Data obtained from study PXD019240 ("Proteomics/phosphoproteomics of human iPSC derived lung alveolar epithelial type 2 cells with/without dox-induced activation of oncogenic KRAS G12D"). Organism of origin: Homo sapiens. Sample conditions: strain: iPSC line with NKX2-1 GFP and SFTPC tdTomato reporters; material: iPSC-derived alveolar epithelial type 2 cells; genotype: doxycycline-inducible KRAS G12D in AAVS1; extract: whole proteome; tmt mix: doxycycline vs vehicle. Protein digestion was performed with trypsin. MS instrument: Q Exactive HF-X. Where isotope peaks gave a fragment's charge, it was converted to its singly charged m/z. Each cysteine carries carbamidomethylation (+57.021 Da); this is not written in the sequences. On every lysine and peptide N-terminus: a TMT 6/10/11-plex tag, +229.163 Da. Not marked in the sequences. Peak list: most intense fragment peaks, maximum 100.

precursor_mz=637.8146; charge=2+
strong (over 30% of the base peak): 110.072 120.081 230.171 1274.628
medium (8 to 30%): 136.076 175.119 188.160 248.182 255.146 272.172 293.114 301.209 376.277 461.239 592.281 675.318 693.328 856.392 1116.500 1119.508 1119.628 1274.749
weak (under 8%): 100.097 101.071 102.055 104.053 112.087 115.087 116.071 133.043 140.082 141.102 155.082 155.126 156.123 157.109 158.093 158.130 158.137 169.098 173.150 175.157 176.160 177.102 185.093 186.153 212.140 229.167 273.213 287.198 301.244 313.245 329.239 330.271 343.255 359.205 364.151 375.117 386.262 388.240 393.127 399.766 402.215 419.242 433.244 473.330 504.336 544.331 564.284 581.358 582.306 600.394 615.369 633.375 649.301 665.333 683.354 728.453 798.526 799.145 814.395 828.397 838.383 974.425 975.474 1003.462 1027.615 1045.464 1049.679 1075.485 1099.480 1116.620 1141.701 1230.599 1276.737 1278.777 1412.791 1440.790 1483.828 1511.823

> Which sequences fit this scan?
- ACMTYFPR	confident

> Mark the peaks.
intact tag 230.171
F immonium 120.081
precursor 1274.628
y2-NH3 255.146
y1 175.119
b4 693.328
Y immonium 136.076
b5 856.392
y2 272.172
b2 461.239
b4-H2O 675.318
b1 301.209
b3 592.281
y1-NH3 158.093
a1 273.213
R-NH3 immonium 112.087
a5 828.397
b6 1003.462
y3-NH3 402.215
b5-H2O 838.383
M immonium 104.053
C(cam) immonium 133.043
internal CMT 393.127
y7 974.425
y3 419.242
a4 665.333
internal CMT-H2O 375.117
a3 564.284
y4 582.306
a2 433.244
y6 814.395
y5 683.354
y1-H2O 157.109